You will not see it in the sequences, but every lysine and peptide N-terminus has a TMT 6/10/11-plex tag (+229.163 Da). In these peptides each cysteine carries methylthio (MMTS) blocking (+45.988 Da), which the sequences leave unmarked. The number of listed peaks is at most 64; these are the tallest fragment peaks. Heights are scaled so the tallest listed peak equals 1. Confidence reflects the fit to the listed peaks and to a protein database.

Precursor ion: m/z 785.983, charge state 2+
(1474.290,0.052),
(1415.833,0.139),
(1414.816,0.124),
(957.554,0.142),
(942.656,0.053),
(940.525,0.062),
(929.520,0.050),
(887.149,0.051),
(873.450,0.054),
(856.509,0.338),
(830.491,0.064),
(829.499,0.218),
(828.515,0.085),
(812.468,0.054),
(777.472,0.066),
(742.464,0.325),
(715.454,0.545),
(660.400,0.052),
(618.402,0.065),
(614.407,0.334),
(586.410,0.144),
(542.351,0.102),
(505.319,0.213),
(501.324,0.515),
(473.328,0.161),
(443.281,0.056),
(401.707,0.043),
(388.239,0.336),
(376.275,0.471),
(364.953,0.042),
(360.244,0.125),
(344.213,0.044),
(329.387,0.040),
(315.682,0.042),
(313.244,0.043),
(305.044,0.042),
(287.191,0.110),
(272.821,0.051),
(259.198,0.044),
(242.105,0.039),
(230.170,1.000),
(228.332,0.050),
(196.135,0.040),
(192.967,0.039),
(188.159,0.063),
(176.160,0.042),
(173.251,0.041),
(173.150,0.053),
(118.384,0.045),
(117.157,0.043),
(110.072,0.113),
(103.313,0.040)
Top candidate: GTLIQNPLEK (0.99)
Mods: only the fixed ones | Molecular formula: C65[13C]8H125N15[15N]2O20 | Share of listed intensity explained: 75% | Cleavages seen: 9 of 9 | Organism: Oryctolagus cuniculus | Neutral mass: 1569.951 Da
What each peak is: y1 = 376.275; y2 = 505.319; y3 = 618.402; y4 = 715.454; y5 = 829.499; y6 = 957.554; b1 = 287.191; b2 = 388.239; b3 = 501.324; b4 = 614.407; b5 = 742.464; b6 = 856.509; y5-NH3 = 812.468; y6-NH3 = 940.525; a1 = 259.198; a2 = 360.244; a3 = 473.328; a4 = 586.410; a6 = 828.515; prec-NH3^2+ = 777.472; cleaved tag = 230.170

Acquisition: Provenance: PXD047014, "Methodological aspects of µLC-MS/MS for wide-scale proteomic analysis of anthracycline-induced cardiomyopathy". Sample species: Oryctolagus cuniculus. Recorded for this sample: strain: New Zealand White; material: left ventricular myocardium; tmt channels: daunorubicin-treated and saline control, 3 animals each. Proteolysis: trypsin. Spectra from Q Exactive, fragmentation method HCD.